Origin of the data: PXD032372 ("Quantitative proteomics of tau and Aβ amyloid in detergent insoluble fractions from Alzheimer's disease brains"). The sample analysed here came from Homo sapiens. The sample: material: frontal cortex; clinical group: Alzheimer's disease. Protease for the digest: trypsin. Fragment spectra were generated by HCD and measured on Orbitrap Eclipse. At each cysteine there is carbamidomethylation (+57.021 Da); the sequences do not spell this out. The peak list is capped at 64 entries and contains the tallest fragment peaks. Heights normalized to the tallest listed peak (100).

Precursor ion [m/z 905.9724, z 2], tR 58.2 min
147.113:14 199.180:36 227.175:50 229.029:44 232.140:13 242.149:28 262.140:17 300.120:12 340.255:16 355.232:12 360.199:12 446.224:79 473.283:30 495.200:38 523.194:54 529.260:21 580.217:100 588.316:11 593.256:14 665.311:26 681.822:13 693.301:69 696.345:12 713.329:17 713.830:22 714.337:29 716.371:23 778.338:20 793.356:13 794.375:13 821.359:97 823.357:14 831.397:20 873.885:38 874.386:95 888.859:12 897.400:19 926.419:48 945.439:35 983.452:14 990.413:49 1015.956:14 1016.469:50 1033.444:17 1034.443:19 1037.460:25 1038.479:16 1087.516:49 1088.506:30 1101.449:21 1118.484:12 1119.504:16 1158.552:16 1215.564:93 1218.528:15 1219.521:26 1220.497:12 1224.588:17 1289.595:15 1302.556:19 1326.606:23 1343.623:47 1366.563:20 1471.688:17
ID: LLLQQGAAANDQDLQGR
Reliability: near certain, 99%
Calculated mass: 1809.9333 Da | Mass error: -1.7 ppm | Explained intensity: 29% | Bonds covered: 14 of 16 | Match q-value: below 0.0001 | Source protein: Ankyrin repeat domain-containing protein 24 (ANKRD24, Q8TF21) | Location: 199-215 | Protein's organism: Homo sapiens
Peaks accounted for: 199.180 a2+ | 227.175 b2+ | 232.140 y2+ | 340.255 b3+ | 355.232 int. LLQ | 360.199 y3+ | 473.283 y4+ | 588.316 y5+ | 716.371 y6+ | 831.397 y7+ | 945.439 y8+ | 1016.469 y9+ | 1087.516 y10+ | 1158.552 y11+ | 1215.564 y12+ | 1326.606 y13-NH3+ | 1343.623 y13+ | 1471.688 y14+